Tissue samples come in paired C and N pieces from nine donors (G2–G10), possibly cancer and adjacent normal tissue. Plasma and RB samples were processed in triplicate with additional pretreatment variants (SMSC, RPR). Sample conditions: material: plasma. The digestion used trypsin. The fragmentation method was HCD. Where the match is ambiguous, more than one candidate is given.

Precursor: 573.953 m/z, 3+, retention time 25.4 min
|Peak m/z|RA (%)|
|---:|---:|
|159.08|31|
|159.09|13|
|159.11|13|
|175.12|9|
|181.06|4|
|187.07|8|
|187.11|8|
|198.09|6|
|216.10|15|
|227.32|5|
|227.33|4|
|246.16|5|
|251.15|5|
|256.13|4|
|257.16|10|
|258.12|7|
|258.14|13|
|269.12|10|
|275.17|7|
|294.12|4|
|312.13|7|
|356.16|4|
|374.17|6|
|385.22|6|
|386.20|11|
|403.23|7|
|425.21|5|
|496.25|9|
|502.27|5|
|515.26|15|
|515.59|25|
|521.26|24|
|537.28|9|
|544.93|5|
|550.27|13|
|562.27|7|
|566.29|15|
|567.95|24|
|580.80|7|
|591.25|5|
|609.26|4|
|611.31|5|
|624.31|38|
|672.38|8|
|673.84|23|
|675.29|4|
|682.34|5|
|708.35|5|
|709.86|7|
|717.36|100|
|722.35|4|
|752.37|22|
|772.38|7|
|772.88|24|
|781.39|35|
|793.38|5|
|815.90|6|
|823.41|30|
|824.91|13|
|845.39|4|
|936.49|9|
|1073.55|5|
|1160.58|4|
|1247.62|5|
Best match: ASQSIGSSLHWYQQK - confident
Calculated monoisotopic mass: 1718.8376 Da | Backbone bonds with an ion: 8 of 14 | Measured neutral mass: 1718.837 Da
Peak labels: 275.17 is y2 | 403.23 is y3 | 566.29 is y4 | 752.37 is y5 | 673.84 is y11^2+ | 717.36 is y12^2+ | 781.39 is y13^2+ | 521.26 is y13^3+ | 824.91 is y14^2+ | 550.27 is y14^3+ | 159.08 is b2 | 374.17 is b4 | 257.16 is y2-H2O | 258.14 is y2-NH3 | 385.22 is y3-H2O | 386.20 is y3-NH3 | 708.35 is y12-H2O^2+ | 772.38 is y13-H2O^2+ | 772.88 is y13-NH3^2+ | 815.90 is y14-H2O^2+ | 269.12 is b3-H2O | 356.16 is b4-H2O | 567.95 is precursor-H2O^3+ | 198.09 is SQ-H2O internal | 216.10 is SQ internal | 251.15 is LH internal | 425.21 is SSLH internal | 159.09 is imm. W